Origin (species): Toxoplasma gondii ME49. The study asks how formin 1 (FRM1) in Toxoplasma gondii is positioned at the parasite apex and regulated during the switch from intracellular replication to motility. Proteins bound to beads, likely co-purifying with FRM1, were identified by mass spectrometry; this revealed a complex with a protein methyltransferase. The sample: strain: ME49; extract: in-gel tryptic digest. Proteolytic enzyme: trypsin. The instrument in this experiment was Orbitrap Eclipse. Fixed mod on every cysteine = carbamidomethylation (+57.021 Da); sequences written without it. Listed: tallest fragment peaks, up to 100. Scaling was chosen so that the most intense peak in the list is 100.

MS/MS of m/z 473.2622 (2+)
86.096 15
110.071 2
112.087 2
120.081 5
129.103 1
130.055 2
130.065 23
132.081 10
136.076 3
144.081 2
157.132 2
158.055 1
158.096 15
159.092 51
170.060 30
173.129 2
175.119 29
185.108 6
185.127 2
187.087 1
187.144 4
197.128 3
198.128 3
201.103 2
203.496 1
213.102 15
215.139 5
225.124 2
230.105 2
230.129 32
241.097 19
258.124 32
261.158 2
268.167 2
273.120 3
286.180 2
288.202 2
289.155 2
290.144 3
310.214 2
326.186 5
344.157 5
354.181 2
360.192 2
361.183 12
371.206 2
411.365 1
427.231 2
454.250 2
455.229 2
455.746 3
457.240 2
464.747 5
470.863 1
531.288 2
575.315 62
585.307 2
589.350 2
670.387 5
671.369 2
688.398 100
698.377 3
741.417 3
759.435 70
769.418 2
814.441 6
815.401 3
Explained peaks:
175.119: y1
290.144: y2
361.183: y3
575.315: y5
688.398: y6
759.435: y7
258.124: b2
371.206: b3
273.120: y2-NH3
344.157: y3-NH3
457.240: y4-NH3
670.387: y6-H2O
671.369: y6-NH3
454.250: b4-H2O
230.129: a2
464.747: parent-NH3++
157.132: int. AL-CO
185.127: int. AL
187.144: int. LT-CO
197.128: int. LT-H2O
215.139: int. LT
86.096: Imm-L/I
112.087: Imm-R-NH3
159.092: Imm-W
Plausible peptides:
- WALTLADR	0.99
Mods: none; Calculated monoisotopic mass: 944.5080 Da; Precursor mass error: +2.0 ppm; Share of listed intensity explained: 69%; Cleavages seen: 6 of 7; Source protein: DEAD/DEAH box helicase domain-containing protein (TGME49_309570, A0A125YHN4); Protein positions: 318-325; Protein's organism: Toxoplasma gondii; Observed mass: 944.510 Da; Order not shown by the fragments: T4-L5